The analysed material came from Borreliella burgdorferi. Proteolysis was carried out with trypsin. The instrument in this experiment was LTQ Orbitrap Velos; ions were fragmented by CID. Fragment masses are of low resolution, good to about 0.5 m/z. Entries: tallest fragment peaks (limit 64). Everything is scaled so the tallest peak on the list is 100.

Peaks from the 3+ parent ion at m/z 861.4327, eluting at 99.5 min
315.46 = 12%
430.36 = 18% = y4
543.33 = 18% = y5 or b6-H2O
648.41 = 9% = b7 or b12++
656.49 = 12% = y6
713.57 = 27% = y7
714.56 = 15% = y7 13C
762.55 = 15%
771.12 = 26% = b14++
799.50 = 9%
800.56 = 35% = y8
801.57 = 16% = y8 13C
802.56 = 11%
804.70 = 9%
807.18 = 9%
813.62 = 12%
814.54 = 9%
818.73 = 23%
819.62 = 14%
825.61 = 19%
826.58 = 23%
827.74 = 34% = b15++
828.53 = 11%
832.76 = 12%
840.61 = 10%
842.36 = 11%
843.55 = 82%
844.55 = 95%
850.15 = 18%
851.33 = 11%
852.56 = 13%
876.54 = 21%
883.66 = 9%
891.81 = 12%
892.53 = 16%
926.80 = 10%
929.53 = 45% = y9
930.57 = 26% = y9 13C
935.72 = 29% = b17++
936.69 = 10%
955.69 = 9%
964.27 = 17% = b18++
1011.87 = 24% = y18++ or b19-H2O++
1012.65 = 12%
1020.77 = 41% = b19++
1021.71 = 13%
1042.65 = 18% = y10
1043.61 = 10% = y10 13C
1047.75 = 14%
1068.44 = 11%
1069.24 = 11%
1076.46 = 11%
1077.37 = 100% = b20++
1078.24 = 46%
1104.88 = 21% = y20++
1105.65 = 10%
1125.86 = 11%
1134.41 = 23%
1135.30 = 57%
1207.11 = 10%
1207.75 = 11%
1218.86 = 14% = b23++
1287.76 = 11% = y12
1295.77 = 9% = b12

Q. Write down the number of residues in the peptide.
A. 24 residues in total.

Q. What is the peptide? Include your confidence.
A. {"GLGFDASSFKWVNMIESGIIDPAK": 0.99}

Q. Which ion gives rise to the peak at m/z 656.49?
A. m/z: 656.49 | Ion: y6 | Description: the last 6 residues (IIDPAK), charge 1+

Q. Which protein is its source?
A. Chaperonin GroEL (groEL, P0C923), residues 475 to 498.

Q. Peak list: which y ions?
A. y4, y6, y7, y8, y9, y10, y12 and y20.